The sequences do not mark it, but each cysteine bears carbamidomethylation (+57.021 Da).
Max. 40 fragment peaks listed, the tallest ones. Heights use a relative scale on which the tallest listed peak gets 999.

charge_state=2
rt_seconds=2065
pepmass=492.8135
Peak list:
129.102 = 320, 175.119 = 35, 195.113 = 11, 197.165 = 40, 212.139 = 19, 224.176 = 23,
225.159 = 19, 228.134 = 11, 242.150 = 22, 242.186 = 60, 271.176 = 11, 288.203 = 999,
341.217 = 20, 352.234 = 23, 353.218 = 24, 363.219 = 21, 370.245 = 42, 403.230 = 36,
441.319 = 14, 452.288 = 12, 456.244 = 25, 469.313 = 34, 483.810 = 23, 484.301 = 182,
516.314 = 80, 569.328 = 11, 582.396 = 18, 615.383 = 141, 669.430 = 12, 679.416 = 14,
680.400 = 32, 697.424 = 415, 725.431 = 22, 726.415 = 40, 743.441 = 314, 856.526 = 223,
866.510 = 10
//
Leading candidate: KLQVLDLR
Reliability: 99%
Mods: none
Elemental formula: C44H81N13O12
Monoisotopic mass: 983.6128 Da
Share of listed intensity explained: 88%
Backbone bonds with an ion: 7 of 7
Precursor neutral mass: 983.612 Da
Peak assignments:
  175.119 y1
  288.203 y2
  403.230 y3
  516.314 y4
  615.383 y5
  743.441 y6
  856.526 y7
  242.186 b2
  370.245 b3
  469.313 b4
  582.396 b5
  697.424 b6
  271.176 y2-NH3
  725.431 y6-H2O
  726.415 y6-NH3
  363.219 y6-H2O++
  224.176 b2-H2O
  225.159 b2-NH3
  352.234 b3-H2O
  353.218 b3-NH3
  452.288 b4-NH3
  679.416 b6-H2O
  680.400 b6-NH3
  441.319 a4
  669.430 a6
  483.810 precursor-H2O++
  484.301 precursor-NH3++
  228.134 int QV
  242.150 int LQ
  341.217 int LQV
  456.244 int QVLD

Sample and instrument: The sample: run type: standard. For these spectra the fragmentation method was HCD. Source: synthetic peptides.